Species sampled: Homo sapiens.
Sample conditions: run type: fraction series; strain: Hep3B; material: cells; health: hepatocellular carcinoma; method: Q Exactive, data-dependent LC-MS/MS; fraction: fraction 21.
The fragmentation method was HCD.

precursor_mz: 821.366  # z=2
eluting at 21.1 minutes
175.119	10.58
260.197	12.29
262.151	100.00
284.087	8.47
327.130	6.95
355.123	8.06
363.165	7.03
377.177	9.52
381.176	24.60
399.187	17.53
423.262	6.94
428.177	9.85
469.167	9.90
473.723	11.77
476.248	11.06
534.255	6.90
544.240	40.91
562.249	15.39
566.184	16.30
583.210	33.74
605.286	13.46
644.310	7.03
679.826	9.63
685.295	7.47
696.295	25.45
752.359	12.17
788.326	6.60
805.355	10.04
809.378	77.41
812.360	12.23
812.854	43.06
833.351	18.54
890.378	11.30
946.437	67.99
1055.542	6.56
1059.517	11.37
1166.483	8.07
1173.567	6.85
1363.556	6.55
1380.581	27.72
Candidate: [-17.0265]-QGDANNLHGFEVDSR (confidence 99%)
Modifications: cyclisation to pyroglutamate on the N-terminus
Formula: C68H100N22O26
Calculated monoisotopic mass: 1640.7179 Da
Matched intensity: 79%
Bonds covered: 12 of 14
From protein: DNA-directed RNA polymerases I, II, and III subunit RPABC3 (POLR2H, P52434)
Protein's organism: Homo sapiens
Measured neutral mass: 1640.717 Da
Fragment matches: y2 = 262.151; y7 = 809.378; y8 = 946.437; precursor-NH3²⁺ = 812.854; b6 = 583.210; b13 = 1380.581; b7 = 696.295; b8 = 833.351; b6-NH3 = 566.184; y5 = 605.286; precursor-H2O²⁺ = 812.360; y6 = 752.359; y8²⁺ = 473.723; y9 = 1059.517; b9 = 890.378; y4 = 476.248; y1 = 175.119; a8 = 805.355; b5 = 469.167; y12²⁺ = 679.826; y3 = 377.177; b3 = 284.087; b11 = 1166.483; b4 = 355.123; y11²⁺ = 644.310; a4 = 327.130; y10 = 1173.567; b13-NH3 = 1363.556